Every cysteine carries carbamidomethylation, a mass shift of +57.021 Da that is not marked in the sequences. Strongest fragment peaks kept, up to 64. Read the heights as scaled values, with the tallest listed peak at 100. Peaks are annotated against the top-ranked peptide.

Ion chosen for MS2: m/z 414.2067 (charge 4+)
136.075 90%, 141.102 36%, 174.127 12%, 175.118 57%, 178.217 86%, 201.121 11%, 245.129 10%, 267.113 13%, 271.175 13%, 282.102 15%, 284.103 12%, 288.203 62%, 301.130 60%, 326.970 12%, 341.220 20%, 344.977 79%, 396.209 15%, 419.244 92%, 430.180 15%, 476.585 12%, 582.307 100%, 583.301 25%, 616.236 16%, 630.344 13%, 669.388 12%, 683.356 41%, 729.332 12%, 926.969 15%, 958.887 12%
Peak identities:
175.118  y1 +R
288.203  y2 +L
419.244  y3 +M
582.307  y4 +Y
683.356  y5 +T
271.175  y2-NH3
301.130  YH internal
136.075  imm. Y
Candidates: {"LYHEADK[GG]TYMLR": "confident, 99%"}
Modifications: a diglycine remnant of ubiquitin on K7; Elemental formula: C73H112N20O22S; Calculated monoisotopic mass: 1652.7981 Da; Precursor mass error: -0.2 ppm; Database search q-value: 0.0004; Source protein: TIP41-like protein (TIPRL, O75663); Residues: 201-212

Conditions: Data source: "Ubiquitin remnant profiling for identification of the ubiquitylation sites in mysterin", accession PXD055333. The sample comes from Homo sapiens. Conditions of this sample: strain: HEK293T; material: cells; genotype: mysterin RING finger mutant (H4014N) overexpression; extract: K-ε-GG ubiquitin remnant peptide enrichment. Proteolysis was carried out with trypsin. How were the spectra acquired? On Orbitrap Fusion Lumos, using HCD.